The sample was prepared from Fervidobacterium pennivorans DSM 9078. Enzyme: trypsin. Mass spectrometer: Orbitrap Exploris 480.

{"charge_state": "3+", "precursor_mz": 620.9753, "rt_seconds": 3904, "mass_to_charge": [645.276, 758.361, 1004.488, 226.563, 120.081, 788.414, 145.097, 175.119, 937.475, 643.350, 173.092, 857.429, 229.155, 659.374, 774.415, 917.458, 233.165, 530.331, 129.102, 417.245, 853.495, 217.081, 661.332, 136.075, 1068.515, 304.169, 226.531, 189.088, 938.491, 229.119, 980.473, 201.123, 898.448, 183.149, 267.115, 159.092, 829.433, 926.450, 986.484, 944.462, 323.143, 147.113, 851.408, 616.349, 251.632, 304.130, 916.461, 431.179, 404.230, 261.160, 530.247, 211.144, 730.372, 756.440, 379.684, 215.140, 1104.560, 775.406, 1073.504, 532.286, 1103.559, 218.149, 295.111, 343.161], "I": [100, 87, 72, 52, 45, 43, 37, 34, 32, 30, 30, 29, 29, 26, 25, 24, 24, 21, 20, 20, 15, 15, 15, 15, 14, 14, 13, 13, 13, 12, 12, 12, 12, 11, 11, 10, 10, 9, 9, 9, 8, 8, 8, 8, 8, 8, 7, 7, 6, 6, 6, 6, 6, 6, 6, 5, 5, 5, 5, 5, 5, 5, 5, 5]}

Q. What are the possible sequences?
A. RNC(cam)VDLVSEEELLER, probability 0.99

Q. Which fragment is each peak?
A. 175.119 -> y1, 189.088 -> int. SE-28, 201.123 -> int. DL-28, 217.081 -> int. SE, 229.119 -> int. DL, 323.143 -> b5^2+, 379.684 -> b6^2+, 417.245 -> y3, 431.179 -> b3, 530.247 -> b4, 530.331 -> y4, 645.276 -> b5, 659.374 -> y5, 758.361 -> b6, 788.414 -> y6, 829.433 -> a7, 857.429 -> b7, 916.461 -> a8, 917.458 -> y7, 926.450 -> b8-18, 944.462 -> b8, 986.484 -> y8-18, 1004.488 -> y8, 1073.504 -> b9, 1103.559 -> y9, 1104.560 -> y9 iso1